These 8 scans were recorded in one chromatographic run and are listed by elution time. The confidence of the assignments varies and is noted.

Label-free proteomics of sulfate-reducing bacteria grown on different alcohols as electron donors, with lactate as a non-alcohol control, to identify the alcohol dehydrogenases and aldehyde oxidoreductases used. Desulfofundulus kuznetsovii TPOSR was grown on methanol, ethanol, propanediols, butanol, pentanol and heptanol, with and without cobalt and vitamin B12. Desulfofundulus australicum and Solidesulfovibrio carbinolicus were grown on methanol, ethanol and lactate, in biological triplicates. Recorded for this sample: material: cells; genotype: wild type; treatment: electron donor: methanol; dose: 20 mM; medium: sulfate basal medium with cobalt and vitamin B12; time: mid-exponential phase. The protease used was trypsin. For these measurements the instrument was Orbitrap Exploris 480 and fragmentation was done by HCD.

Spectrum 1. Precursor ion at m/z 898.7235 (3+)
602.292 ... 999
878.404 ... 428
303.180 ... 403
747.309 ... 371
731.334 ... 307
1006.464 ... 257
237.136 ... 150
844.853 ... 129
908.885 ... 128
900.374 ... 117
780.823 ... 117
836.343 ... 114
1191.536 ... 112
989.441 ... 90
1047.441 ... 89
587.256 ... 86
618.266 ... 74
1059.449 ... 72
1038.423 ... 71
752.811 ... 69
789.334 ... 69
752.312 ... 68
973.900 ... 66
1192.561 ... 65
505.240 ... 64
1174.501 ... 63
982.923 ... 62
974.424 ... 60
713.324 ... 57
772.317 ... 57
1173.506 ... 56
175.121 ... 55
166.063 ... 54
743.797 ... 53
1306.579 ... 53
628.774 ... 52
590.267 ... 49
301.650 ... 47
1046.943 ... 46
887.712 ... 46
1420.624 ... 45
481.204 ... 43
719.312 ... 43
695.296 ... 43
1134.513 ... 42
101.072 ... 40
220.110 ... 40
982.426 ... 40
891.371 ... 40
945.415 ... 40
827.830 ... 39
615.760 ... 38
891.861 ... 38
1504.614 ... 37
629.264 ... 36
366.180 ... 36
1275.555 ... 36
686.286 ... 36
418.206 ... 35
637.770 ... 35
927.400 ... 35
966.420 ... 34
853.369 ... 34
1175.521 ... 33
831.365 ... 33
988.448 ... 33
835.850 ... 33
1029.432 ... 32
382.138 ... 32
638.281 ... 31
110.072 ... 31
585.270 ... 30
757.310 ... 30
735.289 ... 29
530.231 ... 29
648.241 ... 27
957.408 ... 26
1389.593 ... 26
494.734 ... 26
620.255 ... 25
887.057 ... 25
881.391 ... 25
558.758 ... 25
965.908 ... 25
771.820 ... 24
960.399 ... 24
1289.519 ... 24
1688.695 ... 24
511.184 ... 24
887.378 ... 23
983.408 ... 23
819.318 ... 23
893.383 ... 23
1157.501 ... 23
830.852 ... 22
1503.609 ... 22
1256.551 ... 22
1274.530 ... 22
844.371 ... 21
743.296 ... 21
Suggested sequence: VHEDHEPTNNTNN(+0.98)GQQFEPSDQR
Estimated confidence: fairly high, 85%
Next best: VHEDHEPTNNTN(+0.98)NGQQFEPSDQR (very low, 15%)
Labelled peaks (first sequence):
* 175.121 = y1
* 303.180 = y2
* 418.206 = y3
* 505.240 = y4
* 602.292 = y5
* 301.650 = y5²⁺
* 731.334 = y6
* 878.404 = y7
* 1006.464 = y8
* 1134.513 = y9
* 1191.536 = y10
* 1306.579 = y11
* 1420.624 = y12
* 974.424 = y17²⁺
* 237.136 = b2
* 366.180 = b3
* 481.204 = b4
* 618.266 = b5
* 747.309 = b6
* 844.371 = b7
* 945.415 = b8
* 1059.449 = b9
* 530.231 = b9²⁺
* 1173.506 = b10
* 587.256 = b10²⁺
* 1274.530 = b11
* 637.770 = b11²⁺
* 1503.609 = b13
* 752.312 = b13²⁺
* 780.823 = b14²⁺
* 1688.695 = b15
* 844.853 = b15²⁺
* 908.885 = b16²⁺
* 982.426 = b17²⁺
* 1046.943 = b18²⁺
* 585.270 = y5-NH3
* 713.324 = y6-H2O
* 988.448 = y8-H2O
* 989.441 = y8-NH3
* 494.734 = y8-H2O²⁺
* 558.758 = y9-H2O²⁺
* 1174.501 = y10-NH3
* 1289.519 = y11-NH3
* 1504.614 = y13-NH3
* 752.811 = y13-NH3²⁺
* 965.908 = y17-NH3²⁺
* 927.400 = b8-H2O
* 1256.551 = b11-H2O
* 628.774 = b11-H2O²⁺
* 629.264 = b11-NH3²⁺
* 686.286 = b12-NH3²⁺
* 743.296 = b13-H2O²⁺
* 743.797 = b13-NH3²⁺
* 771.820 = b14-H2O²⁺
* 772.317 = b14-NH3²⁺
* 835.850 = b15-H2O²⁺
* 836.343 = b15-NH3²⁺
* 900.374 = b16-NH3²⁺
* 973.900 = b17-NH3²⁺
* 1038.423 = b18-NH3²⁺
* 590.267 = a5
* 719.312 = a6
* 382.138 = HED internal
* 511.184 = EDHE internal
* 101.072 = Q immonium
* 110.072 = H immonium
* 982.923 = b17²⁺ M+1
* 1047.441 = b18²⁺ M+1

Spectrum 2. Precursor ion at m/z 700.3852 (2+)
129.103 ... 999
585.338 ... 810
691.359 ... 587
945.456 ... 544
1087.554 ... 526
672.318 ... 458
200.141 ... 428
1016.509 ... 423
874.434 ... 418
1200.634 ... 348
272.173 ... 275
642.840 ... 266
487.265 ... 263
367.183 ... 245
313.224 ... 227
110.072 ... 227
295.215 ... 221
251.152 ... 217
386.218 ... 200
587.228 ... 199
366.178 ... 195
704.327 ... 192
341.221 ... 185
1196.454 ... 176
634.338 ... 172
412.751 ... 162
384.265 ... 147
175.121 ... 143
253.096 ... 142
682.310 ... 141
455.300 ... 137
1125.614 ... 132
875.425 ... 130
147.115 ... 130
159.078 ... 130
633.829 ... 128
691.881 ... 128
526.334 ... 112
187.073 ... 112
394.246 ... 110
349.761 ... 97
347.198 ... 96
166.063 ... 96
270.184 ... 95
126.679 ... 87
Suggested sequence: AKLAAAGLNAGN(+0.98)AEK
Estimated confidence: low, 50%
Next best: AKLAAAGLN(+0.98)AGNAEK (low, 45%)
Labelled peaks (first sequence):
* 147.115 = y1
* 347.198 = y3
* 704.327 = y7
* 874.434 = y9
* 945.456 = y10
* 1016.509 = y11
* 1087.554 = y12
* 1200.634 = y13
* 200.141 = b2
* 313.224 = b3
* 384.265 = b4
* 455.300 = b5
* 526.334 = b6
* 129.103 = y1-H2O
* 295.215 = b3-H2O
* 691.881 = precursor-NH3²⁺

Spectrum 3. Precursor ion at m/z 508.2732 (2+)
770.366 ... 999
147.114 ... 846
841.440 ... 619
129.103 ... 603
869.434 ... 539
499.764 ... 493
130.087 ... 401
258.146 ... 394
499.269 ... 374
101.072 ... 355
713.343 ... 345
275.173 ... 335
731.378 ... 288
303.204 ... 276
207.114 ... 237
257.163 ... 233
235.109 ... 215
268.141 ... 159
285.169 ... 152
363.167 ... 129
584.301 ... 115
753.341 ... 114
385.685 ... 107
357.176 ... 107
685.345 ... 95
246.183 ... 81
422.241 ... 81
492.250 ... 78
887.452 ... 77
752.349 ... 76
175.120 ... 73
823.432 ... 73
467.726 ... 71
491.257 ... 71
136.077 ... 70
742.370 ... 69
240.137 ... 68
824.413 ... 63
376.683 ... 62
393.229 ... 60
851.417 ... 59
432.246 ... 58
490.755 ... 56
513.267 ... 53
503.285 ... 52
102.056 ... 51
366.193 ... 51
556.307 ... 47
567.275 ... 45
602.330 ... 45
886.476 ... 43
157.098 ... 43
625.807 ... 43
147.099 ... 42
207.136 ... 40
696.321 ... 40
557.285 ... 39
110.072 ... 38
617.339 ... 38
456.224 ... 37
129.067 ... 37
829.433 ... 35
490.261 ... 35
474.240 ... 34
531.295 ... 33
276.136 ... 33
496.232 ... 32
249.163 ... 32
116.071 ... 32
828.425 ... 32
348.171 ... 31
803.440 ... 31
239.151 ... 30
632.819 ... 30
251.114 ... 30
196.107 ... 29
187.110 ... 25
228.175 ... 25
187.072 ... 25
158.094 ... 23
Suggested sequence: QRPMAEGVK
Estimated confidence: high, 99%
Next best: none found
Labelled peaks:
* 147.114 = y1
* 246.183 = y2
* 303.204 = y3
* 432.246 = y4
* 503.285 = y5
* 731.378 = y7
* 366.193 = y7²⁺
* 285.169 = b2
* 513.267 = b4
* 584.301 = b5
* 713.343 = b6
* 357.176 = b6²⁺
* 770.366 = b7
* 385.685 = b7²⁺
* 869.434 = b8
* 129.103 = y1-H2O
* 130.087 = y1-NH3
* 268.141 = b2-NH3
* 496.232 = b4-NH3
* 567.275 = b5-NH3
* 696.321 = b6-NH3
* 348.171 = b6-H2O²⁺
* 752.349 = b7-H2O
* 753.341 = b7-NH3
* 376.683 = b7-H2O²⁺
* 851.417 = b8-H2O
* 101.072 = a1
* 556.307 = a5
* 685.345 = a6
* 742.370 = a7
* 841.440 = a8
* 499.269 = precursor-H2O²⁺
* 499.764 = precursor-NH3²⁺
* 157.098 = GV internal
* 187.072 = EG internal
* 102.056 = E immonium

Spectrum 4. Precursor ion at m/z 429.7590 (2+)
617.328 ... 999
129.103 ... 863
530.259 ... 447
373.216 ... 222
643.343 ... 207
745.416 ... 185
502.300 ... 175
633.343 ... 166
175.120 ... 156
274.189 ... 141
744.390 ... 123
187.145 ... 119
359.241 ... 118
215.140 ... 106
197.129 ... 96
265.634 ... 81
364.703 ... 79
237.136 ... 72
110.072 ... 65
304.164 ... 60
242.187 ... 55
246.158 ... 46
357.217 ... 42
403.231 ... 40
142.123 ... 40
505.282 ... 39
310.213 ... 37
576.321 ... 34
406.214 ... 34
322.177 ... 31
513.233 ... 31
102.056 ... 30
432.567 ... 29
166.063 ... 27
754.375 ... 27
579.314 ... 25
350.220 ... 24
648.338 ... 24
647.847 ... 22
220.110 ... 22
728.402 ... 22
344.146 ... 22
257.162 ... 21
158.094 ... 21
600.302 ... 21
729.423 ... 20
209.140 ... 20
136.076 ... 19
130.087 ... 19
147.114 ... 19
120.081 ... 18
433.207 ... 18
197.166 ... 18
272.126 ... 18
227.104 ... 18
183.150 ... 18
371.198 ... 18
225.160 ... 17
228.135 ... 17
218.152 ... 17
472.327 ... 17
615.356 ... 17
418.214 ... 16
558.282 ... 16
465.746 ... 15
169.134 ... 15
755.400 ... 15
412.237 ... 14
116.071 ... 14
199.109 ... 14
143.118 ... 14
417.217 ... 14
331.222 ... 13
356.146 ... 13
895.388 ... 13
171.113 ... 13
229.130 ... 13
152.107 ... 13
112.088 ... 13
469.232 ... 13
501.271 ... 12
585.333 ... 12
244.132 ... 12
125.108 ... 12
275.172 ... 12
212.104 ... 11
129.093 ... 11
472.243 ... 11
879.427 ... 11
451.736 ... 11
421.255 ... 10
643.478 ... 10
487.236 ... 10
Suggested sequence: LKDVEVR
Estimated confidence: high, 99%
Next best: none found
Labelled peaks:
* 175.120 = y1
* 274.189 = y2
* 403.231 = y3
* 502.300 = y4
* 617.328 = y5
* 373.216 = y6²⁺
* 242.187 = b2
* 357.217 = b3
* 585.333 = b5
* 158.094 = y1-NH3
* 257.162 = y2-NH3
* 600.302 = y5-NH3
* 728.402 = y6-NH3
* 364.703 = y6-NH3²⁺
* 225.160 = b2-NH3
* 344.146 = DVE internal
* 472.243 = KDVE internal
* 102.056 = E immonium
* 112.088 = R-NH3 immonium

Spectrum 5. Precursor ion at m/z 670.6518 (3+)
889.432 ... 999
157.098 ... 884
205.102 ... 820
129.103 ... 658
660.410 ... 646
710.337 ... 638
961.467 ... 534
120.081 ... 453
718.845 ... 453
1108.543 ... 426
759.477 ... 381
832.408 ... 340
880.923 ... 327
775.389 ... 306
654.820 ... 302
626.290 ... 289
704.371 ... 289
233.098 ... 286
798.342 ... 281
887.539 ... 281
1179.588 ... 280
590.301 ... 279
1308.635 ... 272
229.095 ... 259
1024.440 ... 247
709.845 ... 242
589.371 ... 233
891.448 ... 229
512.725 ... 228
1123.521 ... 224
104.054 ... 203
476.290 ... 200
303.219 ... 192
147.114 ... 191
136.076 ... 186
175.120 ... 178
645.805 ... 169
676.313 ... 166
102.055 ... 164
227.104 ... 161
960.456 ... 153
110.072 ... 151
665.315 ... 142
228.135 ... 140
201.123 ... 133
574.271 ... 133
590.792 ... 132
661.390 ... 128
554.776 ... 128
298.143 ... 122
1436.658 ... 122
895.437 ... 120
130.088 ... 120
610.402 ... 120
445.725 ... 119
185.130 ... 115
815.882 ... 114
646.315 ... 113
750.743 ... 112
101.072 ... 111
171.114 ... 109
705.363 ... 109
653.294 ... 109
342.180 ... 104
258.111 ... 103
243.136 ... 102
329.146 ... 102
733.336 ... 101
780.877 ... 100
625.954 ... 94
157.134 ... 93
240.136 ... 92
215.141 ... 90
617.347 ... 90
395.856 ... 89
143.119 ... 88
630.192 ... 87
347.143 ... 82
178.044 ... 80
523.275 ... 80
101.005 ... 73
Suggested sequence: TMNNLQEAFAGESQAN(+0.98)RK
Estimated confidence: fairly high, 90%
Next best: TMNNLQEAFAGESQ(+0.98)ANRK (very low, 5%)
Labelled peaks (first sequence):
* 147.114 = y1
* 303.219 = y2
* 617.347 = y5
* 704.371 = y6
* 445.725 = y8²⁺
* 961.467 = y9
* 1108.543 = y10
* 554.776 = y10²⁺
* 1179.588 = y11
* 590.301 = y11²⁺
* 1308.635 = y12
* 654.820 = y12²⁺
* 1436.658 = y13
* 718.845 = y13²⁺
* 775.389 = y14²⁺
* 832.408 = y15²⁺
* 889.432 = y16²⁺
* 233.098 = b2
* 347.143 = b3
* 574.271 = b5
* 129.103 = y1-H2O
* 130.088 = y1-NH3
* 645.805 = y12-H2O²⁺
* 646.315 = y12-NH3²⁺
* 709.845 = y13-H2O²⁺
* 710.337 = y13-NH3²⁺
* 880.923 = y16-NH3²⁺
* 205.102 = a2
* 228.135 = NL internal
* 229.095 = NN internal
* 258.111 = QE internal
* 329.146 = QEA internal
* 342.180 = NNL internal
* 101.072 = Q immonium
* 102.055 = E immonium
* 104.054 = M immonium
* 120.081 = F immonium

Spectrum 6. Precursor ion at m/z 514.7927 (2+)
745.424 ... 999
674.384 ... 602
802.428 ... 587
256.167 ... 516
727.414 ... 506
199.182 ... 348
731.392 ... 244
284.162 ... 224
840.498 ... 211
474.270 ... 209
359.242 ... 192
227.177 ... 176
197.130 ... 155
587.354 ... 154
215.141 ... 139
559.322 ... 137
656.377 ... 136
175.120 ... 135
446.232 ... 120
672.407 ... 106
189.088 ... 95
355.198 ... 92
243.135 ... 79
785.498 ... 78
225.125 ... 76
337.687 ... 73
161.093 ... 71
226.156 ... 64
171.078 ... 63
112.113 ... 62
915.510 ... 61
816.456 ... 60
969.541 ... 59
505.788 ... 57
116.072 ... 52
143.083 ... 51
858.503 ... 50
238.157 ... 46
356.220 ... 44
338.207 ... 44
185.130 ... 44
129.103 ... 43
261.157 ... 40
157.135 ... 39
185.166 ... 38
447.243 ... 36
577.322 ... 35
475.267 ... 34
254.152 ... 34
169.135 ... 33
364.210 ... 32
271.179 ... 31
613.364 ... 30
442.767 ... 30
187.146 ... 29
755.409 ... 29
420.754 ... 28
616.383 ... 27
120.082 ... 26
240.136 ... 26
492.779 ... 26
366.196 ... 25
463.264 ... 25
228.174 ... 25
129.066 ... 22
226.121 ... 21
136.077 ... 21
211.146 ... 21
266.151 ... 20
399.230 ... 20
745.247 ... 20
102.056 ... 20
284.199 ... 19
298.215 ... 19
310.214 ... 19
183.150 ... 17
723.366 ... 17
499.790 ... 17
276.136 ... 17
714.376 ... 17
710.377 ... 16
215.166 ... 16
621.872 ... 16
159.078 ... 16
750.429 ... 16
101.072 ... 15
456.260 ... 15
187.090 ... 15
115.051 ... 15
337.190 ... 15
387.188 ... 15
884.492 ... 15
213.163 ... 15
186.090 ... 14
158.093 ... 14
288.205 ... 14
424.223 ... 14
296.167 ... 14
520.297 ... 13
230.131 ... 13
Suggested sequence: unassigned

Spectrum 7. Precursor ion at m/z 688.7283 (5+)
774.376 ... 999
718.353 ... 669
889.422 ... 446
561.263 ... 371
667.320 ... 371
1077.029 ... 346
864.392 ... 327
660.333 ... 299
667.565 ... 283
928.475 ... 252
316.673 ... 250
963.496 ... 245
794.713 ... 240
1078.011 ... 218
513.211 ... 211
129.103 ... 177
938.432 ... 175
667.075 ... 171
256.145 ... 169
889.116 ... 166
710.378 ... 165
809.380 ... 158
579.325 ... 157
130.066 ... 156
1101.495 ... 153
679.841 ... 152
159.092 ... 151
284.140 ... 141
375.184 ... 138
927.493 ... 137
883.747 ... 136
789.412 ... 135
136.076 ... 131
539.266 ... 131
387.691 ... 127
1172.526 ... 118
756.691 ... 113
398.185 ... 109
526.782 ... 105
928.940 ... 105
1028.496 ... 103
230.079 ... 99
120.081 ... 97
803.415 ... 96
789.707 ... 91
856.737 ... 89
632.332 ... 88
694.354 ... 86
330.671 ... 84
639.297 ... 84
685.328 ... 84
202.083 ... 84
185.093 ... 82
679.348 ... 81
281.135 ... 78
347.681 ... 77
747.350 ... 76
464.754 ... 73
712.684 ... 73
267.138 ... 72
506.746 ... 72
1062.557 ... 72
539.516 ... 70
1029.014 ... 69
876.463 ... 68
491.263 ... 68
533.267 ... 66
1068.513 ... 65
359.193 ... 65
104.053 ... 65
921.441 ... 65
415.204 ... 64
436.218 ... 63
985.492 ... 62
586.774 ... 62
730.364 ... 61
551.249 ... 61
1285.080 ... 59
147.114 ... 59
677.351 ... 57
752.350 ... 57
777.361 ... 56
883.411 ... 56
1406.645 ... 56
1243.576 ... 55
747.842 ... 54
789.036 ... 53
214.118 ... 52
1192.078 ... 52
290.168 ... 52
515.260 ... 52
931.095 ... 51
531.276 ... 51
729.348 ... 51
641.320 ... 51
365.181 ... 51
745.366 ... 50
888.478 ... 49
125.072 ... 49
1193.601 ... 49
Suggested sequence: RAM(+15.99)WVNPWNDPSIKPHSYAAYEDDFREK as its M+1 isotope
Estimated confidence: low, 55%
Next best: RAM(+15.99)WVNPWN(+0.98)DPSIKPHSYAAYEDDFREK (very low, 30%)
Labelled peaks (first sequence):
* 147.114 = y1
* 579.325 = y4
* 290.168 = y4²⁺
* 694.354 = y5
* 347.681 = y5²⁺
* 809.380 = y6
* 938.432 = y7
* 1101.495 = y8
* 551.249 = y8²⁺
* 1172.526 = y9
* 586.774 = y9²⁺
* 1243.576 = y10
* 1406.645 = y11
* 864.392 = y14²⁺
* 1028.496 = y17²⁺
* 1077.029 = y18²⁺
* 718.353 = y18³⁺
* 756.691 = y19³⁺
* 794.713 = y20³⁺
* 856.737 = y21³⁺
* 375.184 = b3
* 561.263 = b4
* 281.135 = b4²⁺
* 660.333 = b5
* 330.671 = b5²⁺
* 774.376 = b6
* 387.691 = b6²⁺
* 436.218 = b7²⁺
* 129.103 = y1-H2O
* 130.066 = y2-NH3²⁺
* 1068.513 = y18-NH3²⁺
* 710.378 = b6-CH4SO
* 533.267 = a4
* 185.093 = PS internal
* 202.083 = ND-CO internal
* 214.118 = VN internal
* 230.079 = ND internal
* 256.145 = PW-CO internal
* 284.140 = PW internal
* 398.185 = NPW internal
* 513.211 = PWND internal
* 104.053 = M immonium
* 120.081 = F immonium
* 136.076 = Y immonium
* 159.092 = W immonium

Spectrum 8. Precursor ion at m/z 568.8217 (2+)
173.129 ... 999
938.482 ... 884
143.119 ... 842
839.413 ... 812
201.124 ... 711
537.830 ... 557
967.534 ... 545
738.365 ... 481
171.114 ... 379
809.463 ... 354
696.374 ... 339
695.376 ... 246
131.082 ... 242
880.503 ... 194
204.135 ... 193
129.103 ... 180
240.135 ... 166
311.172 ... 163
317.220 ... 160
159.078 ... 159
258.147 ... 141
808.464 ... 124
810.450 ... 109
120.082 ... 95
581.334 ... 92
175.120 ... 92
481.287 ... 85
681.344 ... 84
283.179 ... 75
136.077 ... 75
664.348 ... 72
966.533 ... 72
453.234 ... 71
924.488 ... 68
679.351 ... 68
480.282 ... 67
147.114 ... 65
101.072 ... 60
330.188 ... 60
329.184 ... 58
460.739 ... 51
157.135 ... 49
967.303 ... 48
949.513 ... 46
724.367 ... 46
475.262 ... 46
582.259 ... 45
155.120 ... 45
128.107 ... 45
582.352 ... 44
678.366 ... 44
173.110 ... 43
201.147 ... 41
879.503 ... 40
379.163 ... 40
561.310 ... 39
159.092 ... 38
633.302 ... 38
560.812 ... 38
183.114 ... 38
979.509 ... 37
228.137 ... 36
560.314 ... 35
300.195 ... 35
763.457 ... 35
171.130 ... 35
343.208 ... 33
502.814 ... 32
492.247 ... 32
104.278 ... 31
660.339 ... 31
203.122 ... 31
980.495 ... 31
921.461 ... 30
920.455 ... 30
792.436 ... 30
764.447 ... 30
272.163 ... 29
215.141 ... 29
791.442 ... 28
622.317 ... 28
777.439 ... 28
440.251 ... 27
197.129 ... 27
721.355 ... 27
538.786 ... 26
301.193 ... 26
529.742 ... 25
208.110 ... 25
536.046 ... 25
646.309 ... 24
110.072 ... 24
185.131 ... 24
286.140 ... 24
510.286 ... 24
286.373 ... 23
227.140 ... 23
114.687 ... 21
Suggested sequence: GLSAINTYLGK
Estimated confidence: high, 99%
Next best: none found
Labelled peaks:
* 147.114 = y1
* 204.135 = y2
* 317.220 = y3
* 480.282 = y4
* 581.334 = y5
* 695.376 = y6
* 808.464 = y7
* 879.503 = y8
* 440.251 = y8²⁺
* 966.533 = y9
* 171.114 = b2
* 258.147 = b3
* 329.184 = b4
* 129.103 = y1-H2O
* 300.195 = y3-NH3
* 791.442 = y7-NH3
* 949.513 = y9-NH3
* 475.262 = y9-NH3²⁺
* 240.135 = b3-H2O
* 311.172 = b4-H2O
* 143.119 = a2
* 560.314 = precursor-NH3²⁺
* 272.163 = LSA internal
* 379.163 = NTY internal
* 492.247 = INTY internal
* 136.077 = Y immonium
* 560.812 = precursor-NH3²⁺ M+1
* 561.310 = precursor-NH3²⁺ M+2